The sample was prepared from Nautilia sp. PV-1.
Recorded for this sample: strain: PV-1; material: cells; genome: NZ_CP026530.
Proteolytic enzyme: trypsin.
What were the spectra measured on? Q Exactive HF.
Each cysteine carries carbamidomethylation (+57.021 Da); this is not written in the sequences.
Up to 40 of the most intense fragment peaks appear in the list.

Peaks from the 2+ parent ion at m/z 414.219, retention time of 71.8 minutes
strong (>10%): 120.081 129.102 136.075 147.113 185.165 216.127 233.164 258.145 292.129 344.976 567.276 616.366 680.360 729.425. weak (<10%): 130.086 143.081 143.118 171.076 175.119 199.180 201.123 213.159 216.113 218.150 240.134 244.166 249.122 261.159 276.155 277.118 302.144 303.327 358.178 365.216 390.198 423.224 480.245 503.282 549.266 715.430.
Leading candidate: FLSGFEK - 99%
Mods: none | Calculated mass: 826.4225 Da | Matched intensity: 61% | Bonds covered: 6 of 6 | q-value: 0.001 | Protein: Transcriptional regulator (NAMH_0497, B9L8F7) | Neutral mass: 826.423 Da
Matched peaks: imm(F) = 120.081 | y5 = 567.276 | a2 = 233.164 | y1-H2O = 129.102 | y6 = 680.360 | y2-H2O = 258.145 | y1 = 147.113 | int(SGF) = 292.129 | y1-NH3 = 130.086 | y4 = 480.245 | y2 = 276.155 | int(FE) = 277.118 | b2 = 261.159 | y5-H2O = 549.266 | y3 = 423.224 | int(LS) = 201.123 | int(FE-CO) = 249.122